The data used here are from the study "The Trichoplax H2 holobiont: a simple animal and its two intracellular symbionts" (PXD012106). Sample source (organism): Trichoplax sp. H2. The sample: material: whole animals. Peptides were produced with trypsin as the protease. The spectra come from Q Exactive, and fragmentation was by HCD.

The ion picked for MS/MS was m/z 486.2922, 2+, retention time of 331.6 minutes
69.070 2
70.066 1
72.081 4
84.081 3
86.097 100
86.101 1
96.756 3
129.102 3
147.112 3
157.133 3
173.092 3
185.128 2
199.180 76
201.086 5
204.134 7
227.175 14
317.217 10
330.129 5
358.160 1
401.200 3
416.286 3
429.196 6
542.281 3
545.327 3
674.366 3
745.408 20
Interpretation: LIAEEVLGK - 0.99
Chemical formula: C44H78N10O14 | Calculated monoisotopic mass: 970.5699 Da | Precursor mass error: -0.1 ppm | Backbone bonds with an ion: 7 of 8 | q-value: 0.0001 | Order not shown by the fragments: none
Explained peaks: 86.10 -> imm(L/I), 199.18 -> a(2), 745.41 -> y(7), 227.18 -> b(2), 317.22 -> y(3), 204.13 -> y(2), 429.20 -> internal AEEV, 201.09 -> internal AE, 330.13 -> internal AEE, 72.08 -> imm(V), 416.29 -> y(4), 84.08 -> imm(K-NH3), 157.13 -> internal IA-CO, 545.33 -> y(5), 674.37 -> y(6), 129.10 -> y(1)-H2O, 173.09 -> internal AE-CO, 147.11 -> y(1), 185.13 -> internal IA, 358.16 -> internal EEV